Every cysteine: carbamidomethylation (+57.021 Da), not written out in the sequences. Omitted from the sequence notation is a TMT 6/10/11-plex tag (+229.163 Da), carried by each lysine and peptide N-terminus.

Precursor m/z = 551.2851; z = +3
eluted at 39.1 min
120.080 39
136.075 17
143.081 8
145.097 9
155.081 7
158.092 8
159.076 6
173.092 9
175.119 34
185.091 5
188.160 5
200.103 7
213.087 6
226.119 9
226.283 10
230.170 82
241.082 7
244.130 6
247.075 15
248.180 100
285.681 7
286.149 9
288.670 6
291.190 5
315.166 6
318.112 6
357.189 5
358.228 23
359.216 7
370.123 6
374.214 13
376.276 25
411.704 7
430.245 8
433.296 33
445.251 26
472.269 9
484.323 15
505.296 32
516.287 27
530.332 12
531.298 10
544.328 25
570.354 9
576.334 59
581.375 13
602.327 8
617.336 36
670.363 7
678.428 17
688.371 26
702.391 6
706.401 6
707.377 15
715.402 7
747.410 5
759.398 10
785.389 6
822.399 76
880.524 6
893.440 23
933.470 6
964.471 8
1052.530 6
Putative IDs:
#1 QFAMDAAATAAAQR - 0.99
Modified residues: only the fixed ones
Molecular formula: C67[13C]4H115N20[15N]O22S
Theoretical neutral mass: 1650.8351 Da
Protein match: Angiomotin-like protein 2 (AMOTL2, Q9Y2J4)
Location: 581-594
Observed mass: 1650.833 Da
Peak identities:
120.080 imm. F
143.081 internal AA
145.097 internal AT-CO
155.081 internal AT-H2O
158.092 y1-NH3
173.092 internal AT
175.119 y1
200.103 internal AQ
226.119 internal AAT-H2O
230.170 intact tag
244.130 internal AAT
247.075 internal MD
286.149 y2-NH3
315.166 internal AAAT
318.112 internal AMD
357.189 y3-NH3
358.228 b1
374.214 y3
445.251 y4
505.296 b2
516.287 y5
576.334 b3
617.336 y6
670.363 y7-H2O
688.371 y7
707.377 b4
822.399 b5
893.440 b6
964.471 b7

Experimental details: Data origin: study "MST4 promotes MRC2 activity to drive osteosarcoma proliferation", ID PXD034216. The sample is from Homo sapiens. Experimental condition: strain: SaOS-2; material: osteosarcoma cells; tmt mix: MST4 overexpression and empty vector control, three replicates each. Protease for the digest: trypsin. Fragment spectra were generated by HCD and measured on Orbitrap Fusion.